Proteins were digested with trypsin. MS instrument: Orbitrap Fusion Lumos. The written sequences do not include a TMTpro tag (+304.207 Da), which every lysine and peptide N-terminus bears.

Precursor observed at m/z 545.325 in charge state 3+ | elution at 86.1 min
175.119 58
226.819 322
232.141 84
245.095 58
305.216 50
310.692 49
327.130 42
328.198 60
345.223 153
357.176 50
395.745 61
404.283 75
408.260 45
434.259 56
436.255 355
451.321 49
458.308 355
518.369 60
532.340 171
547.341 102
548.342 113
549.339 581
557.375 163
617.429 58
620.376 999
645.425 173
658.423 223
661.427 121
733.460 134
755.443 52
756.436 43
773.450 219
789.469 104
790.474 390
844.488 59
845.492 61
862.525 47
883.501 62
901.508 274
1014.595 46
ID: MIALGADTVLLGR
Estimated confidence: 0.99
Mods: only the fixed ones; Calculated mass: 1632.9558 Da; Intensity explained: 72%; Cleavages seen: 12 of 12; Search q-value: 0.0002; Measured neutral mass: 1632.953 Da
Marked peaks:
mz,ion
175.119,y_1
232.141,y_2
345.223,y_3
458.308,y_4
557.375,y_5
658.423,y_6
773.450,y_7
844.488,y_8
901.508,y_9
1014.595,y_10
436.255,b_1
549.339,b_2
620.376,b_3
733.460,b_4
790.474,b_5
328.198,y_3-NH3
755.443,y_7-H2O
883.501,y_9-H2O
408.260,a_1
357.176,int. LGAD
305.216,intact tag
845.492,y_8 13C